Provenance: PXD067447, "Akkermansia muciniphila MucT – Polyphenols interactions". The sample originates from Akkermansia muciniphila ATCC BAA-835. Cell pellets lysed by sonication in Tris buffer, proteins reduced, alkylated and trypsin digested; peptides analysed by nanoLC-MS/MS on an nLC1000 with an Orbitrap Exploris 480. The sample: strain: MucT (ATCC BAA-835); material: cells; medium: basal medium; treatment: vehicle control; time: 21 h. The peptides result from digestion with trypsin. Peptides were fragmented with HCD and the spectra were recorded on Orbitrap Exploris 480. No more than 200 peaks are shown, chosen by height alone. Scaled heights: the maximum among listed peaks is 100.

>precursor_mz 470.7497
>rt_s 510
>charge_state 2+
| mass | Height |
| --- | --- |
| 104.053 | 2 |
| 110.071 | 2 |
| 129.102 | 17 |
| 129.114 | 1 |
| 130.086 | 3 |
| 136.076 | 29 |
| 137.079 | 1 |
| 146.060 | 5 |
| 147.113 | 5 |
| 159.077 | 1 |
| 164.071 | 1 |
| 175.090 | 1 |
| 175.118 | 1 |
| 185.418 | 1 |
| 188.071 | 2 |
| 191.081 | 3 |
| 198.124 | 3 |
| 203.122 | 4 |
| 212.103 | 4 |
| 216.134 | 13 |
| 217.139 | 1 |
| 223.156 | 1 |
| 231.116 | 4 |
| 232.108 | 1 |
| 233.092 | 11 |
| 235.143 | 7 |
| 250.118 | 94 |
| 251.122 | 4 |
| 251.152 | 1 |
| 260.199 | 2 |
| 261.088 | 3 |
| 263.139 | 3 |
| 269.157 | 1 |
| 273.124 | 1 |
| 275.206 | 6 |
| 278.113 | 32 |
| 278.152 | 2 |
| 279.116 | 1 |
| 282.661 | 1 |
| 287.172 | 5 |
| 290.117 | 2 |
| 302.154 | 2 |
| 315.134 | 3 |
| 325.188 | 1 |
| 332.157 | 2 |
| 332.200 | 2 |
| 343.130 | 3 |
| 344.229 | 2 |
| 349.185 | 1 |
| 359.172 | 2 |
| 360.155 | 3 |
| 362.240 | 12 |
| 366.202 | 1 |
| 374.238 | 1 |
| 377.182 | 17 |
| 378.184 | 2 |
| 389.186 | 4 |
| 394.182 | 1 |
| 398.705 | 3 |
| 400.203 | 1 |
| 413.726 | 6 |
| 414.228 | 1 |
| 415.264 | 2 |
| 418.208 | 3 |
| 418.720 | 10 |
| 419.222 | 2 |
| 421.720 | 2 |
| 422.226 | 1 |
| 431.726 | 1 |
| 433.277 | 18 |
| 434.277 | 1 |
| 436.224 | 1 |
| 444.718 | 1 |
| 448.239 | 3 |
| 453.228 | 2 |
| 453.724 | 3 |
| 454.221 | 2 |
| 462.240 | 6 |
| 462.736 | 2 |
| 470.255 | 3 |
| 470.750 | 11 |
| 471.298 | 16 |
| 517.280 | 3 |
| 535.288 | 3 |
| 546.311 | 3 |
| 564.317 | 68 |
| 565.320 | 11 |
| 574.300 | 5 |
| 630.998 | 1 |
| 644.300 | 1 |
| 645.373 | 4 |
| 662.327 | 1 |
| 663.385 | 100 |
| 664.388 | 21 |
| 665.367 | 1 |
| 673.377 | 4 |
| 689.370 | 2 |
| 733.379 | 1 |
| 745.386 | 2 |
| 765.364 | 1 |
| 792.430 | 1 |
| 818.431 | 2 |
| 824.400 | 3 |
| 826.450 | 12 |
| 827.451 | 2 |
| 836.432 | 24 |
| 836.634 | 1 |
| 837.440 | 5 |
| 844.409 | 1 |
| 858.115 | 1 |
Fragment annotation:
y1 +K	147.113
y2 +K	275.206
y3 +S	362.240
y4 +A	433.277
y5 +M	564.317
y5^2	282.661
y6 +V	663.385
y6^2	332.200
y7 +Y	826.450
y7^2	413.726
b2 +NY	278.113
b3 +V	377.182
y1-18	129.102
y1-17	130.086
y3-18	344.229
y4-18	415.264
y5-18	546.311
y6-18	645.373
b2-17	261.088
b3-18	359.172
b3-17	360.155
b7-17^2	389.186
a2	250.118
a3	349.185
prec-17^2	462.240
prec^2	470.750
internal-AS	159.077
internal-SK-18	198.124
internal-VM-28	203.122
internal-SK	216.134
internal-VM	231.116
internal-YV-28	235.143
internal-YV	263.139
internal-ASK	287.172
internal-MAS	290.117
internal-VMA	302.154
internal-YVM	394.182
internal-MASK	418.208
M immonium	104.053
Y immonium	136.076
Y immonium 13C	137.079
internal-SK 13C	217.139
a2 13C	251.122
b2 13C	279.116
b3 13C	378.184
y7^2 13C	414.228
y4 13C	434.277
y5 13C	565.320
y6 13C	664.388
y7 13C	827.451
Top hit: NYVMASKK
Match confidence: 99%
Mods: none
Theoretical neutral mass: 939.4848 Da
From protein: Lipoprotein (Amuc_0700, B2UQ02)
Protein positions: 130-137